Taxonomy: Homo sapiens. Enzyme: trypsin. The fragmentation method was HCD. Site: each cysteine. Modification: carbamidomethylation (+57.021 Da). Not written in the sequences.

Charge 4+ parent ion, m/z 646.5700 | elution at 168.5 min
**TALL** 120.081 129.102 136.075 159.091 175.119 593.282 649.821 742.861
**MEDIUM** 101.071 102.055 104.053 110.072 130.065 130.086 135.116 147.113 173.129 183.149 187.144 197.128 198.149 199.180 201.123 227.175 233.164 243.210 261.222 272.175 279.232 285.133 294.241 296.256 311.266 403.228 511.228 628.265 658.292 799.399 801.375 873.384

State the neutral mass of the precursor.
It is 2582.251 Da, since (m/z − 1.00728) × 4 gives that value.

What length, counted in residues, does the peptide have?
The peptide is 22 residues long.

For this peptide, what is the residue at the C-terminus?
That is arginine (R).

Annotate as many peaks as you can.
175.12 y1 +R, 403.23 y3 +VE, 801.38 y7, 593.28 y11 2+, 649.82 y12 2+ +I, 742.86 y13 2+ +W, 799.40 y14 2+ +L, 285.13 b2 +HF, 511.23 b4 +PE, 658.29 b5 +F, 873.38 b7 +SQ, 199.18 IL-CO internal, 227.18 IL internal, 101.07 immonium Q, 102.06 immonium E, 110.07 immonium H, 120.08 immonium F, 159.09 immonium W

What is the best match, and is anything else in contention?
HFPEFSQILWIGGRNPGEDVER
Confidence in the match: 90%